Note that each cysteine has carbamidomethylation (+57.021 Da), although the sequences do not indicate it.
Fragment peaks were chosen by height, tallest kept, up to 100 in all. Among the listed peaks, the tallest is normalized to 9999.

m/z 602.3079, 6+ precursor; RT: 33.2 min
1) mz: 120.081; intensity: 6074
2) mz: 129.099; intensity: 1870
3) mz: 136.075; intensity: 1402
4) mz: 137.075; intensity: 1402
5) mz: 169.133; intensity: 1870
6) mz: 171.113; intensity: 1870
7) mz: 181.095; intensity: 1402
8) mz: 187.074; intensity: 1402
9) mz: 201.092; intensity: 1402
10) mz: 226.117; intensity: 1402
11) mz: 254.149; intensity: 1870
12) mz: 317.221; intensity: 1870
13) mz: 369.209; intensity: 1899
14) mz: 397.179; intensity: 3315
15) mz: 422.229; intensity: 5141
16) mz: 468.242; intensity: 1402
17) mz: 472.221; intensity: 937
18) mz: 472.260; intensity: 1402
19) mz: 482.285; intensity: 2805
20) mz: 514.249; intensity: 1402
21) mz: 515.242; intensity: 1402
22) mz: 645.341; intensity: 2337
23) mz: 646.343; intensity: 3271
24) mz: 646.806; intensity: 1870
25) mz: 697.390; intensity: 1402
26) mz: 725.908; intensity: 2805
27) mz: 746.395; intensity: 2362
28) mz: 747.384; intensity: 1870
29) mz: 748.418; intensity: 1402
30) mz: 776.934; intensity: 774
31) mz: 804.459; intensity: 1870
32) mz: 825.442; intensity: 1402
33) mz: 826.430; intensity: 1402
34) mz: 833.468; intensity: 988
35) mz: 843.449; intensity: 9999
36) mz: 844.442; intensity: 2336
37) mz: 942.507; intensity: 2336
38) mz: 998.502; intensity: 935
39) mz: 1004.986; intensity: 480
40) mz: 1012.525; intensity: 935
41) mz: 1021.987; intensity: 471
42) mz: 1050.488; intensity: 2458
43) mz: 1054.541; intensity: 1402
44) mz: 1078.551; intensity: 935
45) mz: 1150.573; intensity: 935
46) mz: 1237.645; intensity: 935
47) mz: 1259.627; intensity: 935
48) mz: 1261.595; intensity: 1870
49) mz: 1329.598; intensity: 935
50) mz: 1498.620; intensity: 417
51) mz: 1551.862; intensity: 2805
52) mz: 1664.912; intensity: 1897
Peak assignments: 482.29 -> y4, 645.34 -> y5 +Y, 746.40 -> y6 +T, 843.45 -> y7 +P, 422.23 -> y7^2+, 942.51 -> y8 +V, 187.07 -> b2 +EG, 514.25 -> b5 +IDV, 825.44 -> y7-H2O, 826.43 -> y7-NH3, 397.18 -> b4-H2O, 171.11 -> int GI, 472.22 -> int MKDP, 120.08 -> F immonium, 136.08 -> Y immonium
Assignment: EGIDVFNLDKPIFEGSGTMKDPYLVPTYIGHR
Assignment confidence: tentative, 60%
Observed mass: 3607.804 Da

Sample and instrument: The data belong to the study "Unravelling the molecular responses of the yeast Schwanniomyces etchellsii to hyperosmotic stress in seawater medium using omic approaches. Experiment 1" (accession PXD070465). Experimental condition: organism: Schwanniomyces etchellsii; strain: CECT 11406; material: yeast cells. Digested with trypsin. Acquisition instrument: TripleTOF 6600+.